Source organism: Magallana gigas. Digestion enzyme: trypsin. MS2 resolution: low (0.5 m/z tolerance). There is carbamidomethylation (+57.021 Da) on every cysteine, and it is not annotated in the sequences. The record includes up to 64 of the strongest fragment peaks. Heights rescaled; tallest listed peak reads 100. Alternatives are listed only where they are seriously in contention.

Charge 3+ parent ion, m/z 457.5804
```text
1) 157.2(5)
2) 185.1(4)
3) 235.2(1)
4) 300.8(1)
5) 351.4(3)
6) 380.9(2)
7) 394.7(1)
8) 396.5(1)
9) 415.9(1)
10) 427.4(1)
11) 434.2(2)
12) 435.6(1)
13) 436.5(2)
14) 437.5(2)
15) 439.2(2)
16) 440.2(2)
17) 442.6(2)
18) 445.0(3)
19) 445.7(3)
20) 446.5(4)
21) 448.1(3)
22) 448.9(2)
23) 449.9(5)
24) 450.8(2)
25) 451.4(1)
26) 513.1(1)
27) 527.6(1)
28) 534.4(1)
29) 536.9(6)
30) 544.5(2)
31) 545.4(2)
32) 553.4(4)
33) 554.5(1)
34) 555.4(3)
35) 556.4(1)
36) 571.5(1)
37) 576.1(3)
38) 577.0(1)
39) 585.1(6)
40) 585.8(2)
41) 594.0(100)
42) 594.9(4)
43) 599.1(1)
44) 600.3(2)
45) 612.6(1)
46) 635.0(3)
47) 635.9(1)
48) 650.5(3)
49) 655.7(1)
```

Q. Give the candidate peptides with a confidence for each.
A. AINNQETPVKEK
How sure: firm

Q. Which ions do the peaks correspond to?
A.
mz,ion
157.2,a2+
185.1,b2+
351.4,y6++
536.9,y9++
594.0,y10++
650.5,y11++

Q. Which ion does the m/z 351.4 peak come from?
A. The ion observed at m/z 351.4 is y6++. It represents the last 6 residues (TPVKEK), charge 2+.